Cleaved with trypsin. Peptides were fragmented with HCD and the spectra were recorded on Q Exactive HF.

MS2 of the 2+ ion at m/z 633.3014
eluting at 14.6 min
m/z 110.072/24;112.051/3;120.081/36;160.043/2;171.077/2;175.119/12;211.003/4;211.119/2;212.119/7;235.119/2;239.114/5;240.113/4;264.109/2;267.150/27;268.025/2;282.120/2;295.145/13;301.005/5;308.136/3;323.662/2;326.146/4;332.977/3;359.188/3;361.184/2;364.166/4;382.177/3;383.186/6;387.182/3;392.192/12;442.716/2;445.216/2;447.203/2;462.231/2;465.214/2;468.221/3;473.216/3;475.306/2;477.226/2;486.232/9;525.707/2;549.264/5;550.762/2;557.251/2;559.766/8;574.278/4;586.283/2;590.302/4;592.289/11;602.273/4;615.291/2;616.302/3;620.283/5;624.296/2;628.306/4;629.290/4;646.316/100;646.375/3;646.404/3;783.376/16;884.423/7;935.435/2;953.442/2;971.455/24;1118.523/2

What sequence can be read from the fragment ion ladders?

At charge 2+, a precursor m/z of 633.3014 gives a neutral mass of 1264.588 Da.

Starting from water plus a proton (19.018), the y series reads from the C-terminus:
y1 175.119: +156.101 = R
y(n) 361.184: +186.065 = tentatively W, or A + D, or E + G, order unknown
y(n) 462.231: +101.047 = T
y(n) 549.264: +87.033 = S
y(n) 646.316: +97.052 = P
y(n) 783.376: +137.060 = H
y(n) 884.423: +101.047 = T
y(n) 971.455: +87.032 = S
y(n) 1118.523: +147.068 = F
The gap from the last y ion to the whole peptide (MH+) is 147.07, which corresponds to F

From a start of one proton (1.007), the b ions read from the N-terminal end:
b2 295.145: +294.138 = possibly F + F
b3 382.177: +87.032 = S
b5 620.283: +238.106 = tentatively H + T, order unknown

Sequence with mass gaps: FFSTHPST<gap 186.065>R.

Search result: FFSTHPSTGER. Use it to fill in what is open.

- GE: calculated 186.064, observed 186.065
Total: 1264.584 Da calculated, 1264.588 Da from the precursor.

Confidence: firm, 99%
Peak assignments:
y1	175.119
y3	361.184
y4	462.231
y5	549.264
y6	646.316
y6(2+)	323.662
y7	783.376
y7(2+)	392.192
y8	884.423
y8(2+)	442.716
y9	971.455
y9(2+)	486.232
y10	1118.523
y10(2+)	559.766
b2	295.145
b3	382.177
b5	620.283
y6-H2O	628.306
y6-NH3	629.290
y7-H2O(2+)	383.186
y9-H2O	953.442
y9-H2O(2+)	477.226
y10-H2O(2+)	550.762
b3-H2O	364.166
b4-H2O	465.214
b5-H2O	602.273
a2	267.150
a5	592.289
precursor-H2O(2+)	624.296
internal-TH-CO	211.119
internal-HP	235.119
internal-TH	239.114
internal-STH-H2O	308.136
internal-STH	326.146
internal-FSTH	473.216
H immonium	110.072
F immonium	120.081